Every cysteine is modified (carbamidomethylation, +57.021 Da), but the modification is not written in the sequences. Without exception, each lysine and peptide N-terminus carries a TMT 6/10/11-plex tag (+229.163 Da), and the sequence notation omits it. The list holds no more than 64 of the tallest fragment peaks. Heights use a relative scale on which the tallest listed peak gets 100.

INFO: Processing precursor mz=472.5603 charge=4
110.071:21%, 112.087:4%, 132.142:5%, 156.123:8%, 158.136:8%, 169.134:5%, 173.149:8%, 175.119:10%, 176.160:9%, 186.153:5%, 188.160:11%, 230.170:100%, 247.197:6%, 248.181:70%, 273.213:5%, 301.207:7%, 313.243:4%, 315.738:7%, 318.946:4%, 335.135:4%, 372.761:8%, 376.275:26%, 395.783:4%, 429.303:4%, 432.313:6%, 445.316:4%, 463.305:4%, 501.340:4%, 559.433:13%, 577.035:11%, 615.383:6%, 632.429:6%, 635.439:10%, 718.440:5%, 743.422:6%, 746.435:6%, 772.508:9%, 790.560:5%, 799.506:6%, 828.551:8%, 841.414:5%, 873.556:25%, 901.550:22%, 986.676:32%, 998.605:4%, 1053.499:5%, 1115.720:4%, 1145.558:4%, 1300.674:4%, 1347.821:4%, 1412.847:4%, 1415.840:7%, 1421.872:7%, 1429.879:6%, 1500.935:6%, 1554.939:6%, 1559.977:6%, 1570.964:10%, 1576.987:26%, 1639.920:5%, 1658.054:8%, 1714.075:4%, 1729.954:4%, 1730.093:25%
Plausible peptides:
#1 AKNEPVGKK, 99%
Monoisotopic mass: 1886.2125 Da
Backbone bonds with an ion: 7 of 8
Protein match: Scaffold attachment factor B1 (SAFB, Q15424)
Residues: 482-490
Neutral mass: 1886.212 Da
Order taken from the database: G7-K8
Ion assignments: 230.170 -> tag ion; 273.213 -> a1; 301.207 -> b1; 376.275 -> y1; 395.783 -> y3^2; 445.316 -> y4^2; 615.383 -> y7^2; 772.508 -> b3; 790.560 -> y3; 873.556 -> a4; 901.550 -> b4; 986.676 -> y5; 998.605 -> b5; 1115.720 -> y6

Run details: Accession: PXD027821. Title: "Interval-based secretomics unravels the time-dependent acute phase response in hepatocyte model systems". Species sampled: Homo sapiens. Experimental condition: material: secretome (cell culture supernatant). The proteins underwent trypsin digestion. Spectra were acquired on Q Exactive.